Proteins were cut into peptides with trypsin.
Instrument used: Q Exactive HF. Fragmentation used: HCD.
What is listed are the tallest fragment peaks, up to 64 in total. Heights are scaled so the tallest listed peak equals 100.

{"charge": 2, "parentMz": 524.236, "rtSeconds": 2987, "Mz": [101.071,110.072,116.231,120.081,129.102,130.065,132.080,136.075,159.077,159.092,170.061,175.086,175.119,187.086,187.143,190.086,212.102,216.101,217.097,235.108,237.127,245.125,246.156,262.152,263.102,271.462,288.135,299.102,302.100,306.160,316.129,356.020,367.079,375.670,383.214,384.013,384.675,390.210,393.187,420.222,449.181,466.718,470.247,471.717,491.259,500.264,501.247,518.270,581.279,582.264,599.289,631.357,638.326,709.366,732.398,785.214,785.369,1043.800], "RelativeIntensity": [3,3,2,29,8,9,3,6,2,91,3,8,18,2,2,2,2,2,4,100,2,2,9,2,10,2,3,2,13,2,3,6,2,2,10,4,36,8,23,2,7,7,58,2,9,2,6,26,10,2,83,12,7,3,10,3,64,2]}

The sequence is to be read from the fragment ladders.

The precursor at m/z 524.236 with charge 2+ has a neutral mass of 1046.457 Da.

From the C-terminus, the y series, with water plus one proton (19.018) as its origin:
y1 175.119: +156.101 = R
y2 246.156: +71.037 = A
y3 383.214: +137.058 = H
y4 470.247: +87.033 = S
y5 599.289: +129.042 = E
y6 785.369: +186.080 = W
MH+ minus the last y ion: 262.10 = possibly D + F, or M + M (order not shown)

b ladder, starting at 1.007 for a proton, read from the N-terminus:
b2 263.102: +262.095 = possibly D + F, or M + M (order not shown)
b3 449.181: +186.079 = W

These steps get as far as <gap 262.095>WESHAR, leaving the gaps open.

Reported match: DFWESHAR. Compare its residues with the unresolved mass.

262.095 = DF (calculated 262.095)
The whole peptide comes to 1046.457 Da, against 1046.457 measured.

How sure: confident
Peaks accounted for: {"235.11": "a2", "159.09": "Imm-W", "599.29": "y5", "785.37": "y6", "470.25": "y4", "384.68": "y6-NH3^2", "120.08": "Imm-F", "393.19": "y6^2", "175.12": "y1", "383.21": "y3", "263.10": "b2", "581.28": "y5-H2O", "246.16": "y2", "449.18": "b3", "466.72": "y7^2", "316.13": "internal-WE", "110.07": "Imm-H", "288.14": "internal-WE-CO", "582.26": "y5-NH3"}
Likely interfering peptide: KYQAFAQTLQQSR, 3+, precursor 523.61. Ions: y2 262.15, y3 390.21, b3 420.22, b4 491.26, y4 518.27, b5 638.33, b6 709.37, y6 732.40